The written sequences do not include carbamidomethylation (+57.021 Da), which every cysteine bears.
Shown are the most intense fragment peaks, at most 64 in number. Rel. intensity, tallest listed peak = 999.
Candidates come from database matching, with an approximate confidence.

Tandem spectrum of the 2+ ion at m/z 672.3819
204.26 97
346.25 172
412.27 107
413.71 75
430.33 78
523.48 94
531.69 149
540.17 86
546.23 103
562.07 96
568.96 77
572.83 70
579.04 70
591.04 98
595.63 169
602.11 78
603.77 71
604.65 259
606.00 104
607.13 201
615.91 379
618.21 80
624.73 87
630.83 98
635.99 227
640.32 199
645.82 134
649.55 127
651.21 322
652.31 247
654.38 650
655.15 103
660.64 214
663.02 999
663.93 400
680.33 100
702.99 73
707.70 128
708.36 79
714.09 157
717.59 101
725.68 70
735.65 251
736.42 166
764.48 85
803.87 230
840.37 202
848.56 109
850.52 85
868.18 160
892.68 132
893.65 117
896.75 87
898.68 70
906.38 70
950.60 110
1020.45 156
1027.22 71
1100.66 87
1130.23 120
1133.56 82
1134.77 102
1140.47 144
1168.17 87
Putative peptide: IPLQALFLEDGK (prob. 0.99)
Chemical formula: C63H102N14O18
Calculated monoisotopic mass: 1342.7497 Da
Precursor mass error: -0.3 ppm
Bond coverage: 5 of 11
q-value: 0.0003
Organism: Ceratopteris richardii
Residues whose order the peaks leave open: Q4-L6, F7-D10, G11-K12
Identified fragments: 204.26 is y2, 615.91 is y11++, 618.21 is b6-H2O, 663.02 is precursor-H2O++, 708.36 is y6, 1020.45 is y9, 1133.56 is y10, 1140.47 is b10

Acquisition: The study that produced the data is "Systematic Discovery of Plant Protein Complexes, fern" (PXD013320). Organism(s): Ceratopteris richardii. Sample details: run type: fraction series; material: frond extract; extract: native extract, size exclusion chromatography. Digestion: trypsin. Data acquired on Orbitrap Fusion. Fragment tolerance: 0.5 m/z.